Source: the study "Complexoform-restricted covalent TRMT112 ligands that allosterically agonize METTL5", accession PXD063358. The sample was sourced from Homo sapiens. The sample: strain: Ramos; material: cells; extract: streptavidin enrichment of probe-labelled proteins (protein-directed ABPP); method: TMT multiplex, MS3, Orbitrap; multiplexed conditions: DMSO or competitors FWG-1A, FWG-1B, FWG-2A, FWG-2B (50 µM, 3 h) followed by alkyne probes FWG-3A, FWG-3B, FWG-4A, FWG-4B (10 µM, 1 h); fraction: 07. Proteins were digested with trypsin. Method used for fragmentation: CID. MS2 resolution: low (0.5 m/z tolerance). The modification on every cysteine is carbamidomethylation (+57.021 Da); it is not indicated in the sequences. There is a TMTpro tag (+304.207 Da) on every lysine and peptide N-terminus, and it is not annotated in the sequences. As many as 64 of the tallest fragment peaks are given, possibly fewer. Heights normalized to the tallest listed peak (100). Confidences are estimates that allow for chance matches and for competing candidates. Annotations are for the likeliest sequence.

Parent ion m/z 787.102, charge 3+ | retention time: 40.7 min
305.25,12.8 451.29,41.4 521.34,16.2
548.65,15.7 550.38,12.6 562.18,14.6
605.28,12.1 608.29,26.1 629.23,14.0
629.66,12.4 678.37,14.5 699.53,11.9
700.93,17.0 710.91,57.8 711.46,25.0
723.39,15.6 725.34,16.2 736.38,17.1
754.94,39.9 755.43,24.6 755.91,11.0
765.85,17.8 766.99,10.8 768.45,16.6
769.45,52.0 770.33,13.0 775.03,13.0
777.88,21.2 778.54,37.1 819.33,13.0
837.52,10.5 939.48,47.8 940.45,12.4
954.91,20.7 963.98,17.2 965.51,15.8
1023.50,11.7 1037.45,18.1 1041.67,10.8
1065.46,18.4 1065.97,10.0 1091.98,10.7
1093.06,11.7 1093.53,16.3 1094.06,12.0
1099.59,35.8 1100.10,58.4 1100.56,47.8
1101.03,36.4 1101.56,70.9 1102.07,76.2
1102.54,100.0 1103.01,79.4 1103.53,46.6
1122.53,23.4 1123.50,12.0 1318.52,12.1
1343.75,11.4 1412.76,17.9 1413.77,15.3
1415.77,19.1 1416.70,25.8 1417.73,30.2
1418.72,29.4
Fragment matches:
* 451.29 = y1
* 521.34 = y4++
* 562.18 = b2
* 629.66 = y6++
* 710.91 = y7++
* 725.34 = b3
* 768.45 = y8++
* 939.48 = b5
* 940.45 = b5 iso1
* 963.98 = y11++
* 1041.67 = y4
* 1102.54 = b6
* 1318.52 = b8
Candidate sequences:
1) QEYVDYSESAKK | 0.99
Modified residues: only the fixed ones
Cleavages seen: 8 of 11
Source protein: H/ACA ribonucleoprotein complex subunit DKC1 (DKC1, O60832)
Protein's organism: Homo sapiens
Residues whose order the peaks leave open: S7-E8, S9-K11